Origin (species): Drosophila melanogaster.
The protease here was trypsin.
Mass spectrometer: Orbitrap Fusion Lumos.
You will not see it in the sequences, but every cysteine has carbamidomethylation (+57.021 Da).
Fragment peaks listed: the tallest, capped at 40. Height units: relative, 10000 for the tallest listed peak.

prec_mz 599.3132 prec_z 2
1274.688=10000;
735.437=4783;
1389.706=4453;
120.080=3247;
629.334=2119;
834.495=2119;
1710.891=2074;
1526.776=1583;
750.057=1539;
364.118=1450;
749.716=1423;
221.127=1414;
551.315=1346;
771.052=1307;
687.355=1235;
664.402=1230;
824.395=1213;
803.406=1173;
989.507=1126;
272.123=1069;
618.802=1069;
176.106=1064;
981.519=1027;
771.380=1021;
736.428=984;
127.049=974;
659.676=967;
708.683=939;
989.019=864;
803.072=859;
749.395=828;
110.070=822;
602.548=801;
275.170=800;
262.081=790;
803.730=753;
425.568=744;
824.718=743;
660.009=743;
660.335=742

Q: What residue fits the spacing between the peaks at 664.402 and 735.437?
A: Measured gap 71.035 versus residue mass 71.037: a match to alanine (A).

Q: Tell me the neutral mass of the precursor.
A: 1196.612 Da; that is (m/z − 1.00728) times 2.

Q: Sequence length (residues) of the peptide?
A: A total of 10 residues.

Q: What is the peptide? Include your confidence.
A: TDM[Oxidation]VAIYLQK 0.99

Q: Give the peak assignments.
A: y2 = 275.170, y4 = 551.315, y5 = 664.402, y6 = 735.437, y7 = 834.495, b3 = 364.118

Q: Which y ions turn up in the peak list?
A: y2, y4, y5, y6 and y7.

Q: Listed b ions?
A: b3.

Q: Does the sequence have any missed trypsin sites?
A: No missed sites.